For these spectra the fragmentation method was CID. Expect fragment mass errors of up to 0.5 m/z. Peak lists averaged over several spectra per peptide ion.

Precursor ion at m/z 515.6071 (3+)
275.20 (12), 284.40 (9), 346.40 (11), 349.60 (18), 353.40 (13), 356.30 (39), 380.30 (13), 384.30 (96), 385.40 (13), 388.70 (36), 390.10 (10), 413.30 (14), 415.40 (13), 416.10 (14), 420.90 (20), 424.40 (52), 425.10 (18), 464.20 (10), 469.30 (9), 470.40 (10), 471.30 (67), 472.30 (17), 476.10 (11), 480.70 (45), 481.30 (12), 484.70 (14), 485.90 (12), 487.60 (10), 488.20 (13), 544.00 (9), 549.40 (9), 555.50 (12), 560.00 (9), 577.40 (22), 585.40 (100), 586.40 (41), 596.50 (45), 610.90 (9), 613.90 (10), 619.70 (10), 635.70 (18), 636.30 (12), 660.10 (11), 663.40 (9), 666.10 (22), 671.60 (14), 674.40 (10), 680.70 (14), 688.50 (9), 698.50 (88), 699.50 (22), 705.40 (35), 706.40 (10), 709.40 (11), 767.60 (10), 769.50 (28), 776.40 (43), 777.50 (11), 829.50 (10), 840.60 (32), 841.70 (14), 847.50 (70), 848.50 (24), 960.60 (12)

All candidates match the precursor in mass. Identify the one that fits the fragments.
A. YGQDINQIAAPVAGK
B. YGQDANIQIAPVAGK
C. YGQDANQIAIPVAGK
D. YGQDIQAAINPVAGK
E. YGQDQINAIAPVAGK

The answer is D, YGQDIQAAINPVAGK. b and y ions matched to peaks: 6 for A, 4 for B, 6 for C, 16 for D and 7 for E.

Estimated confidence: confident, 99%
Ions assigned:
y6	585.40
y7	698.50
b8	847.50
y5	471.30
b8++	424.40
b9++	480.70
b7	776.40
y4-H2O	356.30
b7++	388.70
b6	705.40
y9	840.60
y8	769.50
b8 isotope	848.50
b5 or b11-H2O++	577.40
y7 isotope	699.50
y9++	420.90
y5 isotope	472.30
b13++	671.60
y9 isotope	841.70
b8-H2O++	415.40
y3	275.20
b9	960.60
b7 isotope	777.50
b8-H2O	829.50
b6 isotope	706.40
b4	464.20